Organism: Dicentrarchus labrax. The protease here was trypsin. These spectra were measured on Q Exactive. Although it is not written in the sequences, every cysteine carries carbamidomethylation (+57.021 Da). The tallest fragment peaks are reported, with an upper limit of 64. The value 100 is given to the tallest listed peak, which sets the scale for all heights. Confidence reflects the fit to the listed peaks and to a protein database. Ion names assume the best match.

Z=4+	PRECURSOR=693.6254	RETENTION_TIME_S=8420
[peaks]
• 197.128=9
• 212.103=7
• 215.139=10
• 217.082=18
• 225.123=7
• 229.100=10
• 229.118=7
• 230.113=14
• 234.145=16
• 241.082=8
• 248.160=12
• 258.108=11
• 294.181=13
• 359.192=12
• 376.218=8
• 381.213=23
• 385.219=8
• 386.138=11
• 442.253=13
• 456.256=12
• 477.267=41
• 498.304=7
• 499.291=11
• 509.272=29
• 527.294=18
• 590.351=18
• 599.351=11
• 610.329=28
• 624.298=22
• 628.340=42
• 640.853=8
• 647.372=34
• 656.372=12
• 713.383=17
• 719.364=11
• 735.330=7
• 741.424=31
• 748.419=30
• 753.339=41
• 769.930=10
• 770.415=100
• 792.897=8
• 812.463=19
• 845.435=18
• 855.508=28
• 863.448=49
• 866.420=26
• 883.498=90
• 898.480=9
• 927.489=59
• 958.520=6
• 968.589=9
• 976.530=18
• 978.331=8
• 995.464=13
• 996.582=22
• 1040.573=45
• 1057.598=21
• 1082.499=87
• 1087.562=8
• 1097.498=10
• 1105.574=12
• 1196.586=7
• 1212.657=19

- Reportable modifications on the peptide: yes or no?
  No, none.

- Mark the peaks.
  927.489 b9, 863.448 y8, 1040.573 b10, 628.340 b6, 477.267 y4, 647.372 y6, 741.424 b7, 748.419 y7, 610.329 b6-H2O, 812.463 b8, 217.082 int(DT), 590.351 y5, 976.530 y9, 845.435 y8-H2O, 527.294 b5, 713.383 b13++, 230.113 int(TQ), 248.160 y2, 456.256 b4, 1105.574 y10, 359.192 y3-NH3, 499.291 int(LKEQ), 258.108 int(EQ), 215.139 int(TL), 769.930 b14++, 898.480 b16++, 197.128 int(TL-H2O), 376.218 y3, 1087.562 y10-H2O, 229.118 int(DL), 212.103 int(TQ-H2O), 958.520 y9-H2O

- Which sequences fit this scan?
  RGLEATLADLKEQLQELDTGITQTK
Certainty: 99%